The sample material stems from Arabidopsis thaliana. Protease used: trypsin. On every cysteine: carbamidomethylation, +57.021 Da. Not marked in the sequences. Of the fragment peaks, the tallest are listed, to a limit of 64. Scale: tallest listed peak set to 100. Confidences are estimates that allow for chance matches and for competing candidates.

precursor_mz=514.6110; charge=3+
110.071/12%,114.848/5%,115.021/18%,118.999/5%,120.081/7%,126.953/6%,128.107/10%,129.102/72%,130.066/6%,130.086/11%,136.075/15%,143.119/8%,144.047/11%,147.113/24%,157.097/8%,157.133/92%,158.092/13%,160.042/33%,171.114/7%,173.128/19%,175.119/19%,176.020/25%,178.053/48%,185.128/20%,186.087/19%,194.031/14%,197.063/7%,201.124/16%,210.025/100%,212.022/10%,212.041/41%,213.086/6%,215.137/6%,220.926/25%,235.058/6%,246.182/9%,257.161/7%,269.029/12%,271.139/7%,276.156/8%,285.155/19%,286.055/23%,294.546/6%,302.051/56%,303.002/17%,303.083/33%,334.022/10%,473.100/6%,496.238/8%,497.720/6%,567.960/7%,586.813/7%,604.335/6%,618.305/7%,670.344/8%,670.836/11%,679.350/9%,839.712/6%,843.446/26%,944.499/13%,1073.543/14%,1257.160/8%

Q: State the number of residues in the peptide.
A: Residues: 14.

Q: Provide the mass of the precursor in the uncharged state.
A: 1540.811 Da [(m/z − 1.00728) × 3].

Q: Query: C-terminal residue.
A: K (lysine).

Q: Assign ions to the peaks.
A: y1-H2O (129.102) | y2-NH3(2+) (130.066) | y1-NH3 (130.086) | y1 (147.113) | a2 (157.133) | b2 (185.128) | y2 (276.156) | internal NAV (285.155) | y10(2+) (586.813) | y5 (618.305) | y12-H2O(2+) (670.344) | y12-NH3(2+) (670.836) | y12(2+) (679.350) | y7 (843.446) | y8 (944.499) | y9 (1073.543)

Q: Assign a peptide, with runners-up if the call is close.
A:
* ALNAVETPKDVQEK, probability 99%

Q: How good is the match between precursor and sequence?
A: Theory gives m/z 514.6105; the error is then +1.0 ppm.